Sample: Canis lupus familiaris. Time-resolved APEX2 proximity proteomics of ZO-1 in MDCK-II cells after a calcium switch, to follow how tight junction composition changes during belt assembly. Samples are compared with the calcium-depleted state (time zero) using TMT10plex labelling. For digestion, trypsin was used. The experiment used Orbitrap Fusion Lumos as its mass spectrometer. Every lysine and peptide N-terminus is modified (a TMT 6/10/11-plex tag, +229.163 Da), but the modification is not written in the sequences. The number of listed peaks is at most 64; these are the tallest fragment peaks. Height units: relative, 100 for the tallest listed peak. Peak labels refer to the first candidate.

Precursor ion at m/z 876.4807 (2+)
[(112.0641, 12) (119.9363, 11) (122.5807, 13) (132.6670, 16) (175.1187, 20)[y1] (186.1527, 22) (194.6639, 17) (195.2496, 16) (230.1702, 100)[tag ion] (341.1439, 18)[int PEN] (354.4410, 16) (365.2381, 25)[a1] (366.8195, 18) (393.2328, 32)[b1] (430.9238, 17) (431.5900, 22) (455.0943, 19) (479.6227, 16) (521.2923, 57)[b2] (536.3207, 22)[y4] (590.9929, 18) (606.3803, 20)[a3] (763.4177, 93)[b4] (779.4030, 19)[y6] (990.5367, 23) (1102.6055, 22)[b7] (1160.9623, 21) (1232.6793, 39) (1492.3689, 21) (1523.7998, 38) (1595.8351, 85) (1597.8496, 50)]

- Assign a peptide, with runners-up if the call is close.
  YQLEIPENFITR
Chance of being right: 99%

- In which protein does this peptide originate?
  DNA mismatch repair protein (MSH6, A0A8C0SDX2), residues 1123 to 1134.